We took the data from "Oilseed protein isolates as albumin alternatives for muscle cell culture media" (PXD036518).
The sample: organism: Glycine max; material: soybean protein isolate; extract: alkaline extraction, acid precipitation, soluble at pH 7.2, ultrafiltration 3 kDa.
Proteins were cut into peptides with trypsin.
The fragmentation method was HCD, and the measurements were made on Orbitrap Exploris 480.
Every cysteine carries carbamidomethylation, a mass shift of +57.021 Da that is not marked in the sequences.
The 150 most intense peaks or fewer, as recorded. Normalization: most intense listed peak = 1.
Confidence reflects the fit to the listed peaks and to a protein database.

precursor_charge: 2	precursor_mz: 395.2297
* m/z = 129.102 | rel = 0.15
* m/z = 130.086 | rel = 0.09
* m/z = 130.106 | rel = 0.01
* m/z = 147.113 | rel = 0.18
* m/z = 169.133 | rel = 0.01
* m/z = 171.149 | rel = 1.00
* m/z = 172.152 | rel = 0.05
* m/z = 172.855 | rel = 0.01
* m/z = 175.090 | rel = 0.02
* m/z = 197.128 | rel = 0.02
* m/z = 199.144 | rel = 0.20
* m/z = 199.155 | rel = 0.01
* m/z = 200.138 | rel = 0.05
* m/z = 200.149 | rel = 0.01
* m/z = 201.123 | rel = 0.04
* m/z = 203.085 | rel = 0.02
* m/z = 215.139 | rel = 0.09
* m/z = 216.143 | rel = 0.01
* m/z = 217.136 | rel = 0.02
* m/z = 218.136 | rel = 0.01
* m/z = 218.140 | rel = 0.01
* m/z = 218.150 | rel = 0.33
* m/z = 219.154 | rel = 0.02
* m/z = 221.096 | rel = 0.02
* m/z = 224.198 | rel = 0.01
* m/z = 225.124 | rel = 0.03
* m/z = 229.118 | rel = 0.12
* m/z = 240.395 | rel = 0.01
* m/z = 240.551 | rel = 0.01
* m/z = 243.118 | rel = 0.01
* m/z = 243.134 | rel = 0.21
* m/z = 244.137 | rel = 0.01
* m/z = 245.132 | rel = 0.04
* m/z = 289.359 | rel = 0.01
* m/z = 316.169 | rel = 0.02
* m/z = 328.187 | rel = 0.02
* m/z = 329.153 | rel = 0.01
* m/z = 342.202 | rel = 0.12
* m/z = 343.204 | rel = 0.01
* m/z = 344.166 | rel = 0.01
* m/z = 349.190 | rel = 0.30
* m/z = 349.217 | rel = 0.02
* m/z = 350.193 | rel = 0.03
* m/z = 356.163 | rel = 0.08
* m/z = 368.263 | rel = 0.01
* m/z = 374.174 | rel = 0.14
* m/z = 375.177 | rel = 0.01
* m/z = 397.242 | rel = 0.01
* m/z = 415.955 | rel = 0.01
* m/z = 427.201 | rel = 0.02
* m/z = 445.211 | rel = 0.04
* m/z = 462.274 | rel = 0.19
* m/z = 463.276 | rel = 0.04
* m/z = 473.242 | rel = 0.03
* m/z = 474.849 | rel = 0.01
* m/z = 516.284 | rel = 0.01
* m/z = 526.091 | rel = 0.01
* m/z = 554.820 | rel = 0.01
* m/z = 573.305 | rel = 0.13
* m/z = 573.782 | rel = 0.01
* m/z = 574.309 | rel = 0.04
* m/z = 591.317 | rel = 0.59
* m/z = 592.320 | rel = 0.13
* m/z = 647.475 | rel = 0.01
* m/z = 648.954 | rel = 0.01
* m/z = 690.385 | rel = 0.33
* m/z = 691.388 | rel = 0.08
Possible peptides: {"VVELMAK": "99%"}
Calculated mass: 788.4466 Da; Matched intensity: 95%; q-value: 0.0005; Species: Glycine max
Identified fragments:
- y1-H2O, 129.102
- y1-NH3, 130.086
- y1-H2O isotope, 130.106
- y1, 147.113
- a2, 171.149
- a2 isotope, 172.152
- int MA-CO, 175.090
- b2, 199.144
- y2-H2O, 200.138
- b2 isotope, 200.149
- y2-NH3, 201.123
- int MA, 203.085
- int EL-CO, 215.139
- int EL-CO isotope, 216.143
- int LM-CO, 217.136
- int LM-CO isotope, 218.140
- y2, 218.150
- y2 isotope, 219.154
- int EL-H2O, 225.124
- int VE, 229.118
- int EL, 243.134
- int EL isotope, 244.137
- int LM, 245.132
- int LMA, 316.169
- b3, 328.187
- int VEL, 342.202
- int VEL isotope, 343.204
- y3, 349.190
- y3 isotope, 350.193
- int ELM-H2O, 356.163
- int ELM, 374.174
- int ELM isotope, 375.177
- int ELMA, 445.211
- y4, 462.274
- y4 isotope, 463.276
- int VELM, 473.242
- y5-H2O, 573.305
- y5-H2O isotope, 574.309
- y5, 591.317
- y5 isotope, 592.320
- y6, 690.385
- y6 isotope, 691.388